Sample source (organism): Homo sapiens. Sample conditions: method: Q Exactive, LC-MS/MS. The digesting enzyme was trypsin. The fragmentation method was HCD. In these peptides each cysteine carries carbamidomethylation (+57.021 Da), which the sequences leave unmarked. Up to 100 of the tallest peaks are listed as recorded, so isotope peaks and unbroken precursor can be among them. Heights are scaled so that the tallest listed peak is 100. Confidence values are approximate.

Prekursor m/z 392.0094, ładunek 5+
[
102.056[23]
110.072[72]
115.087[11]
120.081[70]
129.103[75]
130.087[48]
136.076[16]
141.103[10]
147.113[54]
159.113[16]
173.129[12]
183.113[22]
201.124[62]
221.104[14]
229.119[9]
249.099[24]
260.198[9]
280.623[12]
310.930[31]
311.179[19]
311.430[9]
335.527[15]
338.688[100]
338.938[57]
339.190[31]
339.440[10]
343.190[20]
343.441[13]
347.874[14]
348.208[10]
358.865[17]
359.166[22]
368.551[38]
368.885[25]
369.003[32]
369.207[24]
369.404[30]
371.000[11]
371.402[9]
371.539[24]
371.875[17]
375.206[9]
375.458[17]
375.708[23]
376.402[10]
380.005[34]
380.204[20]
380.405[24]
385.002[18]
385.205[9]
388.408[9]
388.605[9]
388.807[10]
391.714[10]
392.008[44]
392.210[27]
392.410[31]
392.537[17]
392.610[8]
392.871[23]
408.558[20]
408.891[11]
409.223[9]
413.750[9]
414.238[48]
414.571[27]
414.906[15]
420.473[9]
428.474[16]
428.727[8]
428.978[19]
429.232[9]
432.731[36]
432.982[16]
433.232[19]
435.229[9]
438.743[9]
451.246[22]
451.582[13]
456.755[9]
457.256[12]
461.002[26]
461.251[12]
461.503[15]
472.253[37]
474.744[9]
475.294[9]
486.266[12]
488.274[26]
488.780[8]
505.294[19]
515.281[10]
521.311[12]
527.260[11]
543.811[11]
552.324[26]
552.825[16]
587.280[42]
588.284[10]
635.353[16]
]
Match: DLRSDEHVRTELARMK (firm)
Modified residues: none
Error: +5.1 ppm
Share of listed intensity explained: 42%
Bonds covered: 9 of 15
Taxon: Homo sapiens
Residues the ladder does not order: R3-S4, R9-L12, A13-M15
Peak identities: 102.056 E immonium, 110.072 H immonium, 129.103 y1-H2O, 130.087 y1-NH3, 147.113 y1, 201.124 a2, 229.119 b2, 335.527 y8(3+), 359.166 int. RSD, 368.551 y9(3+), 368.885 y9(3+) isotope, 369.003 y15(5+), 369.207 y15(5+) isotope, 388.408 parent-H2O(5+), 388.605 parent-NH3(5+), 388.807 parent-NH3(5+) isotope, 392.008 parent(5+), 392.210 parent(5+) isotope, 392.410 parent(5+) 2nd isotope, 392.610 parent(5+) 3rd isotope, 414.238 y10(3+), 414.571 y10(3+) isotope, 414.906 y10(3+) 2nd isotope, 457.256 y11(3+), 472.253 b4, 486.266 int. VRTE, 505.294 y4, 543.811 y9-NH3(2+), 552.324 y9(2+), 552.825 y9(2+) isotope, 587.280 b5, 588.284 b5 isotope